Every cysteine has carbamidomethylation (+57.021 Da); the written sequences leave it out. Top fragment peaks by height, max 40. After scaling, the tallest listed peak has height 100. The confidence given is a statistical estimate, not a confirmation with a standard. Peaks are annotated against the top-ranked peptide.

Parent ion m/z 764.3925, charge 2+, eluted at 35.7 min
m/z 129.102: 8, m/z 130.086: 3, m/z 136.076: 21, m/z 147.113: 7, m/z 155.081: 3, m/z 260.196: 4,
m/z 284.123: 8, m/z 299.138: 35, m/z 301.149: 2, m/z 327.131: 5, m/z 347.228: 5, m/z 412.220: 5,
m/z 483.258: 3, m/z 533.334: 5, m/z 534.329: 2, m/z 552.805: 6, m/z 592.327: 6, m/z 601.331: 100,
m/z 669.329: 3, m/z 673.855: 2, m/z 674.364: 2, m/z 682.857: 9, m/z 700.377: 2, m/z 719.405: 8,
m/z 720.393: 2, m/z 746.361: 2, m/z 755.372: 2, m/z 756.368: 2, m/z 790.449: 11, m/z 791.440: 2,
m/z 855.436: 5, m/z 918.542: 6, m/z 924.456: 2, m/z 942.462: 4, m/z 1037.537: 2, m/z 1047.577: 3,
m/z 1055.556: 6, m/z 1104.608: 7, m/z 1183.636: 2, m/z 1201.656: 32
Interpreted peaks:
129.102: y1-18
130.086: y1-17
136.076: imm. Y
147.113: y1
155.081: internal PG
260.196: y2
284.123: internal PGE
299.138: a2
327.131: b2
347.228: y3
412.220: internal PGEK
483.258: internal PGEKA
533.334: y5
552.805: y10^2
592.327: y11-18^2
601.331: y11^2
669.329: internal PGEKAW
673.855: y12-18^2
674.364: y12-17^2
682.857: y12^2
719.405: y6
790.449: y7
918.542: y8
1047.577: y9
1104.608: y10
1183.636: y11-18
1201.656: y11
Candidate: YYPGEKAWSVSLK - very strong, 99%
Mods: none | Monoisotopic mass: 1526.7769 Da | Precursor error: -4.2 ppm | Intensity explained: 90% | Backbone bonds with an ion: 11 of 12 | Neutral mass: 1526.770 Da | Order not fixed by the main ion series: S9-V10

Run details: Sample details: run type: standard. Fragmentation was carried out by HCD. Origin: chemical peptide synthesis.